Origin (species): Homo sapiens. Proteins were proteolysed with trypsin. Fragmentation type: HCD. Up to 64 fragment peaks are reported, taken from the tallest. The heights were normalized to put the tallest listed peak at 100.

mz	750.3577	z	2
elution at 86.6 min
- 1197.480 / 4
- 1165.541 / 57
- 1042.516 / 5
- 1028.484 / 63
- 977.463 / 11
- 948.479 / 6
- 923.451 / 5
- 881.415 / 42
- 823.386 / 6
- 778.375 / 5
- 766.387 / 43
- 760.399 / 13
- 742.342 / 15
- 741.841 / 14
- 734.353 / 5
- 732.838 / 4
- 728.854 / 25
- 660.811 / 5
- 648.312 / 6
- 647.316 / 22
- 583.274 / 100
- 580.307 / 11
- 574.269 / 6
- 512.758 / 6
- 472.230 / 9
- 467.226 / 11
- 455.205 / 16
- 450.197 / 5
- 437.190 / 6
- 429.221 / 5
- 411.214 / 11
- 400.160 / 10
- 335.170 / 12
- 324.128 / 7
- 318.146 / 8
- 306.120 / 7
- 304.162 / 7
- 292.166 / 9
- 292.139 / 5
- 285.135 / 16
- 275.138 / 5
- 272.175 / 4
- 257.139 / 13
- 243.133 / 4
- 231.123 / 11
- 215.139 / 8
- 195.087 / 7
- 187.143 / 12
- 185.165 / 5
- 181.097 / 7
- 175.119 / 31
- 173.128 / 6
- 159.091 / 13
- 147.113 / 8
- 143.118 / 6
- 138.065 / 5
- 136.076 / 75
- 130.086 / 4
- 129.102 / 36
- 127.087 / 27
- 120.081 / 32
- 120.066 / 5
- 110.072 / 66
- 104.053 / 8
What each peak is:
- y1, 175.119
- y2, 304.162
- y3, 467.226
- y4, 580.307
- y5, 766.387
- y6, 881.415
- y7, 1028.484
- y8, 1165.541
- y8++, 583.274
- y9++, 647.316
- b2, 335.170
- b3, 472.230
- y3-NH3, 450.197
- y8-H2O++, 574.269
- b2-NH3, 318.146
- b3-NH3, 455.205
- precursor-NH3++, 741.841
- HF-CO internal, 257.139
- HF internal, 285.135
- HFD internal, 400.160
- H immonium, 110.072
- F immonium, 120.081
- Y immonium, 136.076
- W immonium, 159.091
- precursor-NH3++ isotope, 742.342
Best match: (carb)-YKHFDWLYER
Assignment confidence: 99%
Other candidates: none close
PTMs: carbamylation on the N-terminus | Molecular formula: C72H94N18O18 | Calculated monoisotopic mass: 1498.6993 Da | Matched intensity: 68% | Bond coverage: 9 of 9 | Measured neutral mass: 1498.701 Da